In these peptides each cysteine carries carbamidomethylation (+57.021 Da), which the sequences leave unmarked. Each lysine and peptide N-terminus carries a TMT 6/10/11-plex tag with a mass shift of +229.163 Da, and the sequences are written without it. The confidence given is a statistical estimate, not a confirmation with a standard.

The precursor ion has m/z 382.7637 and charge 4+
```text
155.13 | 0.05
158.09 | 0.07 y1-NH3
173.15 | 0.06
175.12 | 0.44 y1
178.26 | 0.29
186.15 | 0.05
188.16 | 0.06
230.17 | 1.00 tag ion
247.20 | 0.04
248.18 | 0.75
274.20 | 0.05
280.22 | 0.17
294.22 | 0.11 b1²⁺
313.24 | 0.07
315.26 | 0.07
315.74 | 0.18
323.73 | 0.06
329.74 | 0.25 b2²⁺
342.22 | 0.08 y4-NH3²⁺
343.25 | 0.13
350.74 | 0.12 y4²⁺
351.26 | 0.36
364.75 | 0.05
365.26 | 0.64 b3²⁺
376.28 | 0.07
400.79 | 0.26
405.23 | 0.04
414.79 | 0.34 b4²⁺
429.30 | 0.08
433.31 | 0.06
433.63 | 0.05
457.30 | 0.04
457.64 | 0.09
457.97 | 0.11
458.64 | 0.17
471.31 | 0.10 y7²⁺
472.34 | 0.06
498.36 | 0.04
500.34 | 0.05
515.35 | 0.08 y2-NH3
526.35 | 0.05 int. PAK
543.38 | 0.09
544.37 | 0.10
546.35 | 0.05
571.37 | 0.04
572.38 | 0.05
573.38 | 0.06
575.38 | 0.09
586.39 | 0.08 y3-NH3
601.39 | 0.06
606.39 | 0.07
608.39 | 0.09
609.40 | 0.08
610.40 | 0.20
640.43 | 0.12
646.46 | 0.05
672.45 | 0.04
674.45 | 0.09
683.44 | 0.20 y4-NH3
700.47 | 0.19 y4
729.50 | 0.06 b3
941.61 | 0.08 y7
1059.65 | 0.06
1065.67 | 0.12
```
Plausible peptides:
  KAAVPAKR (very strong, 98%)
Modified residues: only the fixed ones; Elemental formula: C61[13C]12H129N16[15N]3O15; Calculated mass: 1527.0229 Da; Precursor mass error: +1.8 ppm; Bond coverage: 5 of 7; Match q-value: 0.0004

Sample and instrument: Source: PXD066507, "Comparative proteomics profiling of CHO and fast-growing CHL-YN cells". The analysed material came from Cricetulus griseus. Conditions of this sample: tmt channels: CHO-K1-IgG cells, CHL-YN-IgG cells, lung tissue (triplicates); fraction: 23. The protease used was trypsin. Precursors were fragmented using HCD; instrument: Orbitrap Fusion Lumos.